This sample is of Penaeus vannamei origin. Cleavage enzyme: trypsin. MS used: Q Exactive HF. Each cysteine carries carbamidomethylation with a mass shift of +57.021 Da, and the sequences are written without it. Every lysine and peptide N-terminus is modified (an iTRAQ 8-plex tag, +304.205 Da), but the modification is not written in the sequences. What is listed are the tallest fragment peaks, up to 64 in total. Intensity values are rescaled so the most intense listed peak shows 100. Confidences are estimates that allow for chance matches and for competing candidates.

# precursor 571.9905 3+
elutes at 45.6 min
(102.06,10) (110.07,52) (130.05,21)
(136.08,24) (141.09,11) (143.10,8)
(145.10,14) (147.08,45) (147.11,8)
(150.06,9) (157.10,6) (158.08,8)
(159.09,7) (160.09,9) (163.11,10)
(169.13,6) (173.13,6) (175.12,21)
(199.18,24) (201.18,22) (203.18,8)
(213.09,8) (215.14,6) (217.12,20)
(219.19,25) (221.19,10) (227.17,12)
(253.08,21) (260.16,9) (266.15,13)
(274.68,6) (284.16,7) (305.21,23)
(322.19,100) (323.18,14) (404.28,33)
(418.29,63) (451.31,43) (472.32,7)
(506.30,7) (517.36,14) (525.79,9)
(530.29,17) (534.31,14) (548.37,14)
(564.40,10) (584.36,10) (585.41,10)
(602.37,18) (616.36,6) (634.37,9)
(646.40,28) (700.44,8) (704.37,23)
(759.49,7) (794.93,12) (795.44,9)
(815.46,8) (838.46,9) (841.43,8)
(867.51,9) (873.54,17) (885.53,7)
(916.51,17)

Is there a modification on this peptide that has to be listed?
No modifications to list.

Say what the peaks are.
102.06 E immonium
110.07 H immonium
175.12 y1
322.19 y2
404.28 b1
517.36 b2
525.79 b7-NH3 2+
534.31 b7 2+
646.40 b3
704.37 y6
759.49 b4
841.43 y7
873.54 b5

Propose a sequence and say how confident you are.
VLEINHGLPDFR
Match probability: 0.99